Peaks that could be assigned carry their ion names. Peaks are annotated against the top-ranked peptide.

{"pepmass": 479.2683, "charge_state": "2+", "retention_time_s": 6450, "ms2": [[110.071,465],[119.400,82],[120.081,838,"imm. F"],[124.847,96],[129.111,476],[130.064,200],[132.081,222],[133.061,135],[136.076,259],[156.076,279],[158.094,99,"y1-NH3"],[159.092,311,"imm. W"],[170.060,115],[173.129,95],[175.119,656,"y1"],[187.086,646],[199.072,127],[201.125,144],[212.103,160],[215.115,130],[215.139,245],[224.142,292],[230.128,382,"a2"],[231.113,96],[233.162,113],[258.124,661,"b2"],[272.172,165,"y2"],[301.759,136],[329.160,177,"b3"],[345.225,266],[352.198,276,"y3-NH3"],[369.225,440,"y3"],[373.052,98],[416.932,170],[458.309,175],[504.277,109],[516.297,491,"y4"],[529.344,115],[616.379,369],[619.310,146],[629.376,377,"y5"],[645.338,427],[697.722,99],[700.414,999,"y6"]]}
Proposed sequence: AWALFPPR, probability 99%
Chemical formula: C48H68N12O9; Calculated mass: 956.5232 Da; Explained intensity: 48%; Protein: Isoform 3 of Protein tweety homolog 1 (TTYH1, Q9H313-3); Protein positions: 416-423; Protein's organism: Homo sapiens; Observed mass: 956.522 Da; Residues the ladder does not order: A1-W2

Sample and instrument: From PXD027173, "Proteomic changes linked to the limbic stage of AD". Sample source (organism): Homo sapiens. The sample: material: brain tissue, entorhinal cortex; clinical group: Alzheimer's disease (Braak stage III-IV); extract: NAS-d3 chemical acetylation, unenriched peptides (global proteome and acetylome). The proteins were cleaved with trypsin. Acquisition: HCD on Q Exactive HF.